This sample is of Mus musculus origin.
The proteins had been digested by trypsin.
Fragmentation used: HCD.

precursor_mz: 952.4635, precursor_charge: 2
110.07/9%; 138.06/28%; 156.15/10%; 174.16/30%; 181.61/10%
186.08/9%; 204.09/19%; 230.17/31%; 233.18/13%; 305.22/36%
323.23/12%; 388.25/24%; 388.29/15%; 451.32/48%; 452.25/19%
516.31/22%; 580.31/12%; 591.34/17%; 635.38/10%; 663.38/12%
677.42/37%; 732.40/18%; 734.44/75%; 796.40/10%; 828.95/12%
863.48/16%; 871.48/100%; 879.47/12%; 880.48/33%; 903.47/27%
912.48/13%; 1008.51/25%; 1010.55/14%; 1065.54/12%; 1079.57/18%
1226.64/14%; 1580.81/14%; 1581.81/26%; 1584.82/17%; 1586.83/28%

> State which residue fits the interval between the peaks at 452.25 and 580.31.
They sit 128.06 apart, and that matches glutamine (Q) (residue mass 128.06).

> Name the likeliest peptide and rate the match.
[+304.2071]-M[+15.9949]QFS[+79.9663]FEGPEK[+304.2071] [0.99]

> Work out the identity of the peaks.
y1+ 451.32
y3+ 677.42
y4+ 734.44
y5+ 863.48
y6+ 1010.55
b1+ 452.25
b2+ 580.31
y7-H3PO4+ 1079.57
y8-H3PO4+ 1226.64
b2-CH4SO+ 516.31
b3-CH4SO+ 663.38
b4-H3PO4+ 796.40
p-H3PO4++ 903.47
tag ion 305.22